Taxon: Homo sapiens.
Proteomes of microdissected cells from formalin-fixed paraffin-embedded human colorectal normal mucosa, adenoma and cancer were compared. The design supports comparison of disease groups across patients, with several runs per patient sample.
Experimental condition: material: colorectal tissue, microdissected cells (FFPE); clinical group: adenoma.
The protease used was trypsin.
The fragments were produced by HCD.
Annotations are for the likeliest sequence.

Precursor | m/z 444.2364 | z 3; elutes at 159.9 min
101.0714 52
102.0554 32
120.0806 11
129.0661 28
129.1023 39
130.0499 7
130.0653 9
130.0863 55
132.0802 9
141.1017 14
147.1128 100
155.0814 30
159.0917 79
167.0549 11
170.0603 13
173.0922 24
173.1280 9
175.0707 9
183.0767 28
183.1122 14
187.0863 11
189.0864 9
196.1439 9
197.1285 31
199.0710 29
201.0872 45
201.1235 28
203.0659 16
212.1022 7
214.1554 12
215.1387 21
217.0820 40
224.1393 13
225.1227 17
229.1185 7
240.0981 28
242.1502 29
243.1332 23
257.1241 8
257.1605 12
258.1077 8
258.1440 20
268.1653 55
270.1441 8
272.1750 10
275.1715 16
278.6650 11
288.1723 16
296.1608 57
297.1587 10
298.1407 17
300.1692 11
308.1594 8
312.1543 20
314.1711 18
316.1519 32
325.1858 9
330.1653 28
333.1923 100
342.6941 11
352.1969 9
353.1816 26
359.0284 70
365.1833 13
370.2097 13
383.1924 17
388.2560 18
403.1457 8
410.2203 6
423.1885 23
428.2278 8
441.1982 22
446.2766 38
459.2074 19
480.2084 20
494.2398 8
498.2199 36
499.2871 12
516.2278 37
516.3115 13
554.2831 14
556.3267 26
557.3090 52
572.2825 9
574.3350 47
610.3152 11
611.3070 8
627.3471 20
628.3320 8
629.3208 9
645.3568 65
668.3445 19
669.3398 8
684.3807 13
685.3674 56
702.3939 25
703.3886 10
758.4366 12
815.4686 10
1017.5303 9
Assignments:
| m/z | ion |
|---|---|
| 147.1128 | y1 |
| 333.1923 | y2 |
| 446.2766 | y3 |
| 574.3350 | y4 |
| 702.3939 | y5 |
| 1017.5303 | y8 |
| 201.0872 | b2 |
| 314.1711 | b3 |
| 516.2278 | b5 |
| 629.3208 | b6 |
| 129.1023 | y1-H2O |
| 130.0863 | y1-NH3 |
| 556.3267 | y4-H2O |
| 557.3090 | y4-NH3 |
| 685.3674 | y5-NH3 |
| 183.0767 | b2-H2O |
| 296.1608 | b3-H2O |
| 383.1924 | b4-H2O |
| 498.2199 | b5-H2O |
| 611.3070 | b6-H2O |
| 102.0554 | a1 |
| 173.0922 | a2 |
| 298.1407 | internal ISD-H2O |
| 316.1519 | internal ISD |
| 370.2097 | internal LQQ |
| 428.2278 | internal QLW |
| 101.0714 | Q immonium |
| 159.0917 | W immonium |
Candidates, best first:
1. EAISDLQQLWK [0.90]
Mods: none
Formula: C60H95N15O19
Mass error: -4.1 ppm
Intensity explained: 46%
Precursor neutral mass: 1329.687 Da
Residues the ladder does not order: E1-A2, S4-D5